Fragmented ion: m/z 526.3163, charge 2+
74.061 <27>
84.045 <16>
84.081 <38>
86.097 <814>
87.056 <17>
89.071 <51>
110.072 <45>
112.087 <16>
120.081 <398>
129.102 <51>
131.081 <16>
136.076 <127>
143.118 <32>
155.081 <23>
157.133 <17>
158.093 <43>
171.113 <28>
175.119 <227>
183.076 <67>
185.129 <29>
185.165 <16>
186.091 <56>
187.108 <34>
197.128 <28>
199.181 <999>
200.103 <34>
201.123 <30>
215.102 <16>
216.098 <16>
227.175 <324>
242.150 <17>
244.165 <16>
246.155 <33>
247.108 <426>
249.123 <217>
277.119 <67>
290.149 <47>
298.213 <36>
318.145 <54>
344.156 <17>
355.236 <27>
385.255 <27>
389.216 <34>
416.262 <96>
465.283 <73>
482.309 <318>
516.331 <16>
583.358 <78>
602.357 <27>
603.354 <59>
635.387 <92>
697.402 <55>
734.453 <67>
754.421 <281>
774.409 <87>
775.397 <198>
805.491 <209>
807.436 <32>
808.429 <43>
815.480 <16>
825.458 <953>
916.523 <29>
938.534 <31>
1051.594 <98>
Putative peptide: LIAGNTPPLR [99%]
Modified residues: none; Calculated mass: 1050.6186 Da; Backbone bonds with an ion: 8 of 9; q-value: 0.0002; Protein: Ribosomal protein eL8/eL30/eS12/Gadd45 domain-containing protein (BJF96_g7222, A0A2J8F5I0); Protein positions: 47-56
Ions assigned: 74.061 [immonium T], 86.097 [immonium L/I], 87.056 [immonium N], 112.087 [immonium R-NH3], 157.133 [int(IA-CO)], 158.093 [y1-NH3], 175.119 [y1], 185.129 [int(IA)], 199.181 [a2], 216.098 [int(NT)], 227.175 [b2], 242.150 [int(IAG)], 298.213 [b3], 344.156 [int(AGNT)], 355.236 [b4], 385.255 [y3], 465.283 [y4-NH3], 482.309 [y4], 583.358 [y5], 697.402 [y6], 754.421 [y7], 808.429 [y8-NH3], 825.458 [y8], 938.534 [y9]

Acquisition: Taxonomy: Verticillium dahliae JR2. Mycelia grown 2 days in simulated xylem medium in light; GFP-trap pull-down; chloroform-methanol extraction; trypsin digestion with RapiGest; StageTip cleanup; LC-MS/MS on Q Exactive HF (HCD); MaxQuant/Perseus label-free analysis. Conditions of this sample: strain: JR2; material: mycelium; medium: simulated xylem medium; time: 2 days; extract: GFP pull-down eluate. Proteins were subjected to digestion with trypsin. The peptides were measured on Q Exactive HF. Multiply charged fragments may be listed at their singly charged m/z, since the data were charge-deconvoluted.